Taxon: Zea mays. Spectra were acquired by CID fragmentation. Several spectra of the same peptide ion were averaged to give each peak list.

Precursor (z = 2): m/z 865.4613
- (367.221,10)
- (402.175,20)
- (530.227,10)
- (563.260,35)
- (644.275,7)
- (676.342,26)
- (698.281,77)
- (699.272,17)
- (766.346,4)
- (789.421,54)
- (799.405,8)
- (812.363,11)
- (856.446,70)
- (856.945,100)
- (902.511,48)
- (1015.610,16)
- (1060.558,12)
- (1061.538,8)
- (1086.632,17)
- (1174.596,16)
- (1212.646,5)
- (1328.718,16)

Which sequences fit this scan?
QC(cam)LQNALLLLDATEK - 99%

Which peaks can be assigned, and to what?
b3 (402.175) | b4 (530.227) | y5 (563.260) | b5 (644.275) | y6 (676.342) | b6-NH3 (698.281) | y7 (789.421) | precursor-H2O++ (856.446) | precursor-NH3++ (856.945) | y8 (902.511) | y9 (1015.610) | y10 (1086.632) | y12 (1328.718)

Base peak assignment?
You are looking at precursor-NH3++ at m/z 856.945, which corresponds to the whole peptide after loss of ammonia.